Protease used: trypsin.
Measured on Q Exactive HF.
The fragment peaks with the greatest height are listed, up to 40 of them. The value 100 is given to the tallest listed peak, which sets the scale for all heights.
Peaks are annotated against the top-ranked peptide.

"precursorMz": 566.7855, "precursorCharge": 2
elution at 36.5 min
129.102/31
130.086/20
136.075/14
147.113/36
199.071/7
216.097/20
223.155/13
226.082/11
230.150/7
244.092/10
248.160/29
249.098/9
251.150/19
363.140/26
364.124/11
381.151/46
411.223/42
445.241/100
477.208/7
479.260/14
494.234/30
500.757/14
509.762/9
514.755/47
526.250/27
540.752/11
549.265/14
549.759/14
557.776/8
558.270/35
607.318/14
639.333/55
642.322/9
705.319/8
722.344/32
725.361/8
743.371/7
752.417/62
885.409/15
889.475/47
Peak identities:
y1-H2O	129.102
y1-NH3	130.086
immonium Y	136.075
y1	147.113
a2	216.097
int HL-CO	223.155
b2-H2O	226.082
y2-H2O	230.150
b2	244.092
y2	248.160
int HL	251.150
b3-H2O	363.140
b3-NH3	364.124
b3	381.151
y3	411.223
y7++	445.241
b4-NH3	477.208
int HLID	479.260
b4	494.234
y8-H2O++	500.757
y8++	509.762
y4	526.250
parent-H2O++	557.776
parent-NH3++	558.270
b5	607.318
y5	639.333
b6-NH3	705.319
b6	722.344
y6	752.417
b7	885.409
y7	889.475
Sequence: NEHLIDYTK
Estimated confidence: 0.99
Runners-up: none close
Error: +0.4 ppm; Observed mass: 1131.556 Da